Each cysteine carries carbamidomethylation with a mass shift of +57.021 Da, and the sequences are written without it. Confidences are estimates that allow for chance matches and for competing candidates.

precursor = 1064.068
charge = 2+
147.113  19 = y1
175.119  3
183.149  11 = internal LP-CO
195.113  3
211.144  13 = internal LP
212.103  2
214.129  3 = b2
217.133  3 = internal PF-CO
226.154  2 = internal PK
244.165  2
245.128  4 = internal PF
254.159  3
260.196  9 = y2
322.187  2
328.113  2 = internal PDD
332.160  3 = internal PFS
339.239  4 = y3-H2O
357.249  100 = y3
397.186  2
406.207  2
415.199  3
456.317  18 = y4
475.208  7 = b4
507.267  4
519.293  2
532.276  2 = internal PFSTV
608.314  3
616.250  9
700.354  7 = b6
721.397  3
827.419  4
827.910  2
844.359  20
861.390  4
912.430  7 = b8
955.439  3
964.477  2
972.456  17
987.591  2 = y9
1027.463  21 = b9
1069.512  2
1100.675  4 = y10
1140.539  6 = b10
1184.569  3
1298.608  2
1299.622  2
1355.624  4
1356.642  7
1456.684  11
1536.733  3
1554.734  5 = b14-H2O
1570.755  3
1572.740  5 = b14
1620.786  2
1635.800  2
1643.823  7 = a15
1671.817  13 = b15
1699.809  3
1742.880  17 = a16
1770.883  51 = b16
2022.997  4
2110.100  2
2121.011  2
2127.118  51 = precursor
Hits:
#1 GRTCPKPDDLPFSTVVPLK [near certain]
Modifications: only the fixed ones | Molecular formula: C95H155N25O28S | Bonds covered: 11 of 18 | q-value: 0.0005 | Source protein: Beta-2-glycoprotein 1 (APOH, P02749) | Precursor neutral mass: 2126.121 Da

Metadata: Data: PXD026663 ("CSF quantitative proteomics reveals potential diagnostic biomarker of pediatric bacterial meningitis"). The sample analysed here came from Homo sapiens. The sample: material: cerebrospinal fluid. The protease used was trypsin. These spectra were measured on Q Exactive. Fragment peaks have been charge-reduced to 1+ wherever their charge could be determined.